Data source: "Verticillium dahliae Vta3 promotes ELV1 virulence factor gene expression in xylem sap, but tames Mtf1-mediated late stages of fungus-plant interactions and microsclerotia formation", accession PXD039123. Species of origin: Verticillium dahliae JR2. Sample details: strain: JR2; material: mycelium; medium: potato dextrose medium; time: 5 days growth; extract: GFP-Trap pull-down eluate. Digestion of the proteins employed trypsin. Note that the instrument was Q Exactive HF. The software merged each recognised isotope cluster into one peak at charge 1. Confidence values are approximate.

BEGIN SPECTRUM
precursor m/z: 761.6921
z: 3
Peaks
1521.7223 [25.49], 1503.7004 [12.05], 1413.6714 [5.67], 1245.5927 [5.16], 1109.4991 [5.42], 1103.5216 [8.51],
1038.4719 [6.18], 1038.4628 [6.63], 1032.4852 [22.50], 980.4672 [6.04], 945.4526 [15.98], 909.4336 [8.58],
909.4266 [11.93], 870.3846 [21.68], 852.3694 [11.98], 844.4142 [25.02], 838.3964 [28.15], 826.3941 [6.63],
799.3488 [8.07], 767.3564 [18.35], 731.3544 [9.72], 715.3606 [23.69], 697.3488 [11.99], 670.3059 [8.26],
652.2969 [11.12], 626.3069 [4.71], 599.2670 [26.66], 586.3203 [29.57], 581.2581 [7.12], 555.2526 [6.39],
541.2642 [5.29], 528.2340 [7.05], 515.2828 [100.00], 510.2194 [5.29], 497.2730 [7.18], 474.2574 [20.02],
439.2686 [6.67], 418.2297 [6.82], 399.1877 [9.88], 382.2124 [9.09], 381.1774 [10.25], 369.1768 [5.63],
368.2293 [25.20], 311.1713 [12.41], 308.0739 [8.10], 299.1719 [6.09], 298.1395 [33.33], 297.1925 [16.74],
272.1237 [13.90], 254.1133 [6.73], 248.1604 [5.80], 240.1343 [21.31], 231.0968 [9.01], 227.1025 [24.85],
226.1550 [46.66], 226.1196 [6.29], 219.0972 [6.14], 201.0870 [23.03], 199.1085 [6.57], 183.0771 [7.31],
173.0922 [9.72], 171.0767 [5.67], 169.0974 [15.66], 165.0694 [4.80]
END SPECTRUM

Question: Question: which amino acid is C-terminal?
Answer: It is glutamate (E).

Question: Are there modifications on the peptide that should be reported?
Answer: No.

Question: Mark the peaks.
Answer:
219.0972 → y2 +AE
418.2297 → y4 +KA
515.2828 → y5 +P
586.3203 → y6 +A
715.3606 → y7 +E
945.4526 → y9 +TE
1032.4852 → y10 +S
1103.5216 → y11 +A
1245.5927 → y13 +AA
201.0870 → b2 +EA
272.1237 → b3 +A
369.1768 → b4 +P
670.3059 → b7 +EAT
799.3488 → b8 +E
870.3846 → b9 +A
1038.4719 → b11 +PA
497.2730 → y5-H2O
697.3488 → y7-H2O
826.3941 → y8-H2O
183.0771 → b2-H2O
254.1133 → b3-H2O
652.2969 → b7-H2O
852.3694 → b9-H2O
173.0922 → a2
169.0974 → internal AP
199.1085 → internal PE-CO
226.1550 → internal PK
227.1025 → internal PE
231.0968 → internal TE
240.1343 → internal AAP
297.1925 → internal APK
298.1395 → internal APE
311.1713 → internal APAA
368.2293 → internal APKA
399.1877 → internal PEAT
528.2340 → internal PEATE
599.2670 → internal PEATEA

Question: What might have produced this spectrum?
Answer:
1. EAAPEATEAPAAAASTEEAPKAAE (highly likely, 95%)